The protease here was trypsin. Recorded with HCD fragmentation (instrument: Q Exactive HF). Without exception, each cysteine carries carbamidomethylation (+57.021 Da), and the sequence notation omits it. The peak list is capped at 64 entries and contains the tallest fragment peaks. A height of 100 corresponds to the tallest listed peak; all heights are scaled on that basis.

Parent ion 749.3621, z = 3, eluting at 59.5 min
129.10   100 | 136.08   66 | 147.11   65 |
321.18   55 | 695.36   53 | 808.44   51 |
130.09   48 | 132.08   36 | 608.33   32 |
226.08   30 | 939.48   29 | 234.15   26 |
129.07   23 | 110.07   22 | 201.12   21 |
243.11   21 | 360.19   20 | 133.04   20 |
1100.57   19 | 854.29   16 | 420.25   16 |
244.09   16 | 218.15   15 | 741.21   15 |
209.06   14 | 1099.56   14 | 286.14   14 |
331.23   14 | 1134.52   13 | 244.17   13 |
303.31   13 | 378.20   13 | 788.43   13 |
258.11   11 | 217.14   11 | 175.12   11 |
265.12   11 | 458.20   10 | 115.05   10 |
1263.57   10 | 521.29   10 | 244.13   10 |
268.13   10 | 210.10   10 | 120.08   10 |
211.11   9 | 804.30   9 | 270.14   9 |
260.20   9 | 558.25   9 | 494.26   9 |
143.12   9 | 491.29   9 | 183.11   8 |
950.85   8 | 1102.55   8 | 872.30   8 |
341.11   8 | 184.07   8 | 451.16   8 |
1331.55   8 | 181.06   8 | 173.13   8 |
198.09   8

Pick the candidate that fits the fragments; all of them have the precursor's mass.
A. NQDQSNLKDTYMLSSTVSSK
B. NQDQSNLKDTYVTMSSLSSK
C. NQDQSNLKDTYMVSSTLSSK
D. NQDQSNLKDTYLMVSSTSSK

A, peptide NQDQSNLKDTYMLSSTVSSK. Series b and y, matched ions: 11 for A, 8 for B, 7 for C and 7 for D.

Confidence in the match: 99%
Assignments: 129.10 -> y1-H2O | 136.08 -> imm(Y) | 147.11 -> y1 | 321.18 -> y3 | 695.36 -> y7 | 808.44 -> y8 | 130.09 -> y1-NH3 | 608.33 -> y6 | 226.08 -> b2-NH3 | 939.48 -> y9 | 234.15 -> y2 | 201.12 -> int. LS | 243.11 -> b2 | 420.25 -> y4 | 244.09 -> int. QD | 265.12 -> int. TY | 521.29 -> y5 | 244.13 -> int. KD | 183.11 -> int. LS-H2O | 1102.55 -> y10 | 341.11 -> b3-NH3 | 173.13 -> int. LS-CO